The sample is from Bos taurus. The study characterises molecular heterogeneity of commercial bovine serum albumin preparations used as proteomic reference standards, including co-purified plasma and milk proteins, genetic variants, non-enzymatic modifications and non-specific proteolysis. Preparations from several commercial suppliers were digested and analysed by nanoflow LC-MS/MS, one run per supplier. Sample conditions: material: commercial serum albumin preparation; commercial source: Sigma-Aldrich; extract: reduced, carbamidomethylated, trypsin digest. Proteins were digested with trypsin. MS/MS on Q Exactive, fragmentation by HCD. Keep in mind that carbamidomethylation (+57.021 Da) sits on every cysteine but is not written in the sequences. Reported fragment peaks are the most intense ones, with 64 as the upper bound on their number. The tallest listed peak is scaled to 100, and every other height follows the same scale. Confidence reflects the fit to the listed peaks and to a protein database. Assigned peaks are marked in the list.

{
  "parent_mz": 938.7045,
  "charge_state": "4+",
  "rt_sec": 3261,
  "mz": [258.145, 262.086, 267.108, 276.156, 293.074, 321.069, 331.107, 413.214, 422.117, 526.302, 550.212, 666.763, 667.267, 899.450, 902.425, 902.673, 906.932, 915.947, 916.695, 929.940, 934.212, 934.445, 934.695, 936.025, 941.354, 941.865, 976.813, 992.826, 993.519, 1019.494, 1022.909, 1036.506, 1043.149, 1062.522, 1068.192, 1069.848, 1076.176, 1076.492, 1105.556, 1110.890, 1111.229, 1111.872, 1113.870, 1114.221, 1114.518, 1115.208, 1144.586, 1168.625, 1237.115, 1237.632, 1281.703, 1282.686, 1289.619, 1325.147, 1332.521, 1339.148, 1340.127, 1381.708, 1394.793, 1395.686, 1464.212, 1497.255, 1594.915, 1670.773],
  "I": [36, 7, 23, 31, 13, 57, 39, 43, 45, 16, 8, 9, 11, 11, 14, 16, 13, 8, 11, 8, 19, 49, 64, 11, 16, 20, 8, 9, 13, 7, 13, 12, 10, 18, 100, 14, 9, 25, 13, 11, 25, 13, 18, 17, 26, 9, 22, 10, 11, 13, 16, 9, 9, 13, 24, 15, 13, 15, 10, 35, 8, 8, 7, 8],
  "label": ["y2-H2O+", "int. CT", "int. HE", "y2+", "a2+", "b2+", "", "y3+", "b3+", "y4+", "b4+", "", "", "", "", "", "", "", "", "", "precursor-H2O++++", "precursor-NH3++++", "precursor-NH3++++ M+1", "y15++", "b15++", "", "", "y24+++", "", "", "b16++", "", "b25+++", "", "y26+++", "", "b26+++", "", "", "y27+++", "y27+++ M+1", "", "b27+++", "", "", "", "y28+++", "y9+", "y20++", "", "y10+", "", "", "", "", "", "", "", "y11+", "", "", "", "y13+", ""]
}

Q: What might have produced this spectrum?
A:
1) CCTKPESERMPCTEDYLSLILNRLCVLHEK: high

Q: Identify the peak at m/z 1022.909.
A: m/z 1022.909 is identified as b16++, representing the first 16 residues (CCTKPESERMPCTEDY), charge 2+.

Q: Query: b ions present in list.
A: b2, b3, b4, b15, b16, b25, b26 and b27.

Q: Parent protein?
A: Albumin (ALB, P02769), residues 460 to 489.

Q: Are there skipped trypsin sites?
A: The number of missed sites is 2: after R9 and R23.